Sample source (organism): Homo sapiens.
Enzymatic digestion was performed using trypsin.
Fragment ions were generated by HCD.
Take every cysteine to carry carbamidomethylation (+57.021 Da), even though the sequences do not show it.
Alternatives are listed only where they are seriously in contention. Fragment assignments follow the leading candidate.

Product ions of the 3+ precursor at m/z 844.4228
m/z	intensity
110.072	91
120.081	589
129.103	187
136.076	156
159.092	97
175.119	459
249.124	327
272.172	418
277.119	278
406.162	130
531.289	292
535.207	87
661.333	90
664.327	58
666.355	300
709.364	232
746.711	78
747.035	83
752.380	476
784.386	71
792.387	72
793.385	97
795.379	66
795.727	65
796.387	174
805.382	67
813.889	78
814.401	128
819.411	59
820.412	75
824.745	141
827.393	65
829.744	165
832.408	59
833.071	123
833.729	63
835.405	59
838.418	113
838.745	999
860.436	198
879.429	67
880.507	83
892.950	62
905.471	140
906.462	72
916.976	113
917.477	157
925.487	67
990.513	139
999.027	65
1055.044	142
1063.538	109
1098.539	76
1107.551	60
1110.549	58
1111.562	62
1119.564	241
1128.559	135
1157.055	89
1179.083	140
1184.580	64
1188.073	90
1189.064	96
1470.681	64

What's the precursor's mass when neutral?
2530.247 Da, i.e. (m/z − 1.00728) × 3.

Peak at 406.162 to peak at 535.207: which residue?
That is a gap of 129.045, so it matches glutamate (E) (residue mass 129.043).

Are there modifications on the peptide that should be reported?
Modifications to report: none.

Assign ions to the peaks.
{"y(1)": 175.119, "y(5)": 664.327, "y(6)": 792.387, "y(7)": 905.471, "y(8)^2": 531.289, "y(10)^2": 661.333, "y(14)^2": 925.487, "y(15)^2": 999.027, "y(16)^2": 1063.538, "y(16)^3": 709.364, "y(17)^3": 752.380, "b(2)": 277.119, "b(3)": 406.162, "b(4)": 535.207, "b(11)": 1470.681, "b(12)^2": 813.889, "b(17)^2": 1128.559, "b(18)^2": 1179.083, "y(12)-17^2": 796.387, "y(13)-17^2": 860.436, "y(14)-17^2": 916.976, "y(15)-17^2": 990.513, "y(16)-17^2": 1055.044, "y(17)-17^2": 1119.564, "b(12)-17^2": 805.382, "a(2)": 249.124, "parent-18^3": 838.418, "parent-17^3": 838.745, "imm(F)": 120.081, "imm(W)": 159.092, "y(14)-17^2 13C": 917.477}

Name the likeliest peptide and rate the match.
FEEEFIKMRMERLQAWMTR, probability 0.99